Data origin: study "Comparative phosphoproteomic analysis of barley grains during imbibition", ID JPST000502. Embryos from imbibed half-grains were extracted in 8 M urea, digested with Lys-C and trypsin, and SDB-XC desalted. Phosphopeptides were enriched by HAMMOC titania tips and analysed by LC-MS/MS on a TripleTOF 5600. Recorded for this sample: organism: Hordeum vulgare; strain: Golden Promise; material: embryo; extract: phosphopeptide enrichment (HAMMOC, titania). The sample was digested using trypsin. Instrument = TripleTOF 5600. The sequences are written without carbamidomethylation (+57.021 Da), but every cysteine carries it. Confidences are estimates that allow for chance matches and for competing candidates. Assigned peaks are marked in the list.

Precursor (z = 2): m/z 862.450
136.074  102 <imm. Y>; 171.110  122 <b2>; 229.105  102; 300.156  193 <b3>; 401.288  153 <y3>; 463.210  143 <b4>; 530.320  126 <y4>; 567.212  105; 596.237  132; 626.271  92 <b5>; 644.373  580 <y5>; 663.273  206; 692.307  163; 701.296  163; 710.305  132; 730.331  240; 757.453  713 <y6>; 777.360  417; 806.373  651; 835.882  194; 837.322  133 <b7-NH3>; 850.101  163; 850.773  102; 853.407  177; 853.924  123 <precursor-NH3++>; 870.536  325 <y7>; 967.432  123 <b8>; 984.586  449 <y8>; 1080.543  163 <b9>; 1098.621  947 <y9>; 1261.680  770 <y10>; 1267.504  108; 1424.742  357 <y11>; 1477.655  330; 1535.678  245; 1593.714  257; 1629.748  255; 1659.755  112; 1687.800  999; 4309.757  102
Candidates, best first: {"GLEYYNNLINELLR": "90%"}
Mods: none | Formula: C78H122N20O24 | Explained intensity: 51% | Neutral mass: 1722.885 Da | Order not shown by the fragments: G1-L2, L12-R14